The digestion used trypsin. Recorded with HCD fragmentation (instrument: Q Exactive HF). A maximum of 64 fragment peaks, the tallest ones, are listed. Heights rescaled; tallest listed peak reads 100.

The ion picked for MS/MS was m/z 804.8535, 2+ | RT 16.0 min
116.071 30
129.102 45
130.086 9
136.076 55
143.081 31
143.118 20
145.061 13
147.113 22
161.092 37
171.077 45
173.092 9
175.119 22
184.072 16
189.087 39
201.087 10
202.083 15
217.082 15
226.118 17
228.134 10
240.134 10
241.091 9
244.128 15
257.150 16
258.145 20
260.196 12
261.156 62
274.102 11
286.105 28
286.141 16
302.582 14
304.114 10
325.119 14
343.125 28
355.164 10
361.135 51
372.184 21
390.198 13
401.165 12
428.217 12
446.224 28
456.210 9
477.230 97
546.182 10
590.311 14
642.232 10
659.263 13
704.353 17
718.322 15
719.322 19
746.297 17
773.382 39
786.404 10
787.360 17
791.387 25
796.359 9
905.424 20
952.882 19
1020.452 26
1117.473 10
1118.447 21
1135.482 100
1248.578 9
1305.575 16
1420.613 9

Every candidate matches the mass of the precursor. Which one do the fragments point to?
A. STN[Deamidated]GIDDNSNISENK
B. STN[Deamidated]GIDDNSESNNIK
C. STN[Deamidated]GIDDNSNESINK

Option A. Matched b and y ions per candidate: 16 for A, 13 for B and 14 for C.

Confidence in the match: high
Ions assigned:
1135.482 → y10
477.230 → y4
261.156 → y2
361.135 → b4
129.102 → y1-H2O
171.077 → b2-H2O
189.087 → b2
773.382 → y7-H2O
161.092 → a2
343.125 → b4-H2O
286.105 → b3-H2O
1020.452 → y9
791.387 → y7
147.113 → y1
1118.447 → y10-NH3
372.184 → y3-H2O
905.424 → y8
704.353 → y6
1305.575 → y12
286.141 → internal N[Deamidated]GI
184.072 → internal NS-H2O
244.128 → y2-NH3
202.083 → internal NS
217.082 → internal TN[Deamidated]
590.311 → y5
390.198 → y3
401.165 → internal N[Deamidated]GID
274.102 → internal TN[Deamidated]G
1117.473 → y10-H2O
228.134 → internal NI
304.114 → b3
456.210 → b5-H2O
130.086 → y1-NH3
1420.613 → y13
1248.578 → y11